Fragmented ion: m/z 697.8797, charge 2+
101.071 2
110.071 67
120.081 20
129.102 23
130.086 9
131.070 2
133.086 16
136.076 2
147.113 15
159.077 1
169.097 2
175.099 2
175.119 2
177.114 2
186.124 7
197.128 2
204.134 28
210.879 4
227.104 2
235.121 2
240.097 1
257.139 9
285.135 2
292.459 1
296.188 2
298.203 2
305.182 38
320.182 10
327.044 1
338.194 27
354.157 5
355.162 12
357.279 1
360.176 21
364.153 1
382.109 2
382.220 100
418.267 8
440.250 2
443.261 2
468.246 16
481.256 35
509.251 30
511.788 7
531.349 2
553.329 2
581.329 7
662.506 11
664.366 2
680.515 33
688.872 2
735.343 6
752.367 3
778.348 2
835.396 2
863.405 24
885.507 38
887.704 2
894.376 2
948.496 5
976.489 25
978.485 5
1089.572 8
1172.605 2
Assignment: [Ammonia-loss]-QLFHPEQLITGK selected as M+1 - leaning, 75% / [Ammonia-loss]-QIFHPEQLITGK selected as M+1 - doubtful, 20%
Leucine and isoleucine cannot be told apart here.
Precursor neutral mass: 1393.745 Da (M+1 peak)
Peak annotations, taking the likeliest candidate:
147.113  y1
204.134  y2
305.182  y3
418.267  y4
531.349  y5
885.507  y8
511.788  y9²⁺
509.251  b4
735.343  b6
863.405  b7
976.489  b8
1089.572  b9
129.102  y1-H2O
130.086  y1-NH3
186.124  y2-H2O
355.162  b3-NH3
1172.605  b10-H2O
197.128  a2
481.256  a4
948.496  a8
159.077  internal TG
227.104  internal PE
235.121  internal HP
257.139  internal FH-CO
285.135  internal FH
468.246  internal PEQL
581.329  internal PEQLI
101.071  Imm-Q
110.071  Imm-H
120.081  Imm-F

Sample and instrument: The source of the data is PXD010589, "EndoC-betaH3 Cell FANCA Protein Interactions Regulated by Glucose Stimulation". Material from Homo sapiens was analysed. Sample details: strain: EndoC-betaH3; material: cell lysate immunoprecipitate; treatment: glucose 5 mM; extract: co-immunoprecipitation eluate, in-gel digest.